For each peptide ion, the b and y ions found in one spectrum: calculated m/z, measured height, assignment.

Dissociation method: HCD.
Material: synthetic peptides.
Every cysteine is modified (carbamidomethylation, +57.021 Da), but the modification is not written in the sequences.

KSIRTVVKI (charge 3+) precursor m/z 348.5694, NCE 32
132.102 100 y1
260.197 59 y2
343.221 35 b6^2
359.265 6 y3
392.756 18 b7^2
414.787 6 y7^2
456.803 6 b8^2
458.303 65 y8^2
485.319 6 b4
586.367 6 b5
685.436 29 b6
715.482 12 y6
784.504 94 b7

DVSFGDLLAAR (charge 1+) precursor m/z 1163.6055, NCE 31
175.119 29 y1
246.156 4 y2
302.135 4 b3
317.193 3 y3
430.277 5 y4
543.361 100 y5
621.251 8 b6
715.410 4 y7
734.336 11 b7
847.420 6 b8
918.457 4 b9
949.510 4 y9
1048.579 67 y10

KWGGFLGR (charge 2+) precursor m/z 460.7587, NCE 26
175.119 2 y1
232.140 1 y2
315.182 5 b2
345.224 2 y3
396.711 3 y7^2
549.314 6 y5
606.336 82 y6
792.415 100 y7

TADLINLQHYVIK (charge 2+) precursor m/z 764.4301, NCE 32
147.113 21 y1
173.092 19 b2
260.197 18 y2
288.119 100 b3
359.265 8 y3
401.203 34 b4
507.790 5 y8^2
514.287 7 b5
522.329 14 y4
564.332 6 y9^2
620.874 6 y10^2
628.330 7 b6
659.388 18 y5
678.388 9 y11^2
713.906 2 y12^2
741.414 4 b7
787.446 13 y6
869.473 7 b8
900.530 14 y7
1006.532 5 b9
1014.573 53 y8
1127.657 25 y9
1169.595 7 b10
1240.741 6 y10
1268.663 9 b11
1355.768 8 y11
1381.747 3 b12

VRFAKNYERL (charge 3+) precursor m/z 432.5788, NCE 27
132.102 2 y1
256.177 11 b2
288.203 13 y2
290.658 5 y4^2
301.692 7 b5^2
347.680 4 y5^2
358.714 29 b6^2
403.245 11 b3
411.727 5 y6^2
417.246 47 y3
440.245 4 b7^2
474.282 58 b4
504.767 1 b8^2
520.780 4 y8^2
580.309 100 y4
598.830 4 y9^2
602.377 55 b5
694.352 61 y5
716.420 4 b6
822.447 2 y6

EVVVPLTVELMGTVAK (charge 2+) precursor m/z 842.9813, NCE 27
229.118 21 b2
328.187 47 b3
427.255 9 b4
475.287 3 y5
606.328 3 y6
629.857 23 y12^2
679.392 7 y13^2
719.412 3 y7
848.455 5 y8
947.523 5 y9
1048.571 10 y10
1161.655 4 y11
1258.708 100 y12
1357.776 8 y13
1456.844 4 y14

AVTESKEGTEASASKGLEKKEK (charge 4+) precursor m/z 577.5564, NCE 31
147.113 24 y1
171.113 57 b2
272.160 7 b3
276.155 14 y2
404.250 11 y3
416.250 3 y7^2
480.298 5 y8^2
523.814 8 y9^2
532.345 9 y4
559.332 10 y10^2
602.848 24 y11^2
607.330 8 y17^3
636.341 28 y18^3
638.367 26 y12^2
661.388 6 y5
679.355 10 y19^3
702.888 10 y13^2
713.038 100 y20^3
753.412 5 y14^2
774.472 4 y6
781.923 32 y15^2
831.493 27 y7
846.444 36 y16^2
910.492 9 y17^2
954.008 26 y18^2
959.588 5 y8
1046.620 7 y9